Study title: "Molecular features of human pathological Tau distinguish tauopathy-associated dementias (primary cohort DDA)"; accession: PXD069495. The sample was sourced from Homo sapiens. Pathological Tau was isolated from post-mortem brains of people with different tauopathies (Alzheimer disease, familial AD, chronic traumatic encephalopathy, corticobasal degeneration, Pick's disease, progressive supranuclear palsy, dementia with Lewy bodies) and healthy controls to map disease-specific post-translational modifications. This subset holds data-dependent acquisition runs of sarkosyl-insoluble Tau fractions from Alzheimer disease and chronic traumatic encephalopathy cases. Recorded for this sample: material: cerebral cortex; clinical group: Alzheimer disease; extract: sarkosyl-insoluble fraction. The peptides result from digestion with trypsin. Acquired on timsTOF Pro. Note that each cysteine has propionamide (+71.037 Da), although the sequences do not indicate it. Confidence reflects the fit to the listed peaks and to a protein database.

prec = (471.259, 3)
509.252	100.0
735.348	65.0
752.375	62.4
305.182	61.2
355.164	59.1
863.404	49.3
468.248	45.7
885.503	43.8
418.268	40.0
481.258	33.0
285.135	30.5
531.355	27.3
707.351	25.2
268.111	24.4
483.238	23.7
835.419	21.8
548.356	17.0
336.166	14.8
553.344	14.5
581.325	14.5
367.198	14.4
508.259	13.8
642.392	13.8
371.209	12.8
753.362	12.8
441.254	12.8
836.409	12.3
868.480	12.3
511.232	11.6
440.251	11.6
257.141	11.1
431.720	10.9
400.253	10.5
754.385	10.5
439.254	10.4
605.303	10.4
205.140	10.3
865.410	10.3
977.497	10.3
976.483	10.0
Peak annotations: 305.18 -> y3+, 418.27 -> y4+, 531.36 -> y5+, 885.50 -> y8+, 753.36 -> b6+, 400.25 -> y4-H2O+, 642.39 -> y6-NH3+, 868.48 -> y8-NH3+, 509.25 -> b4-H2O+, 735.35 -> b6-H2O+, 863.40 -> b7-H2O+, 976.48 -> b8-H2O+, 977.50 -> b8-NH3+, 257.14 -> int FH-CO, 285.14 -> int FH, 355.16 -> int PEQ, 468.25 -> int PEQL, 511.23 -> int FHPE
Top hit: Q(deam)LFHPEQLITGK
Reliability: 45%
Not ruled out: Q(deam)IFHPEQLITGK (45%)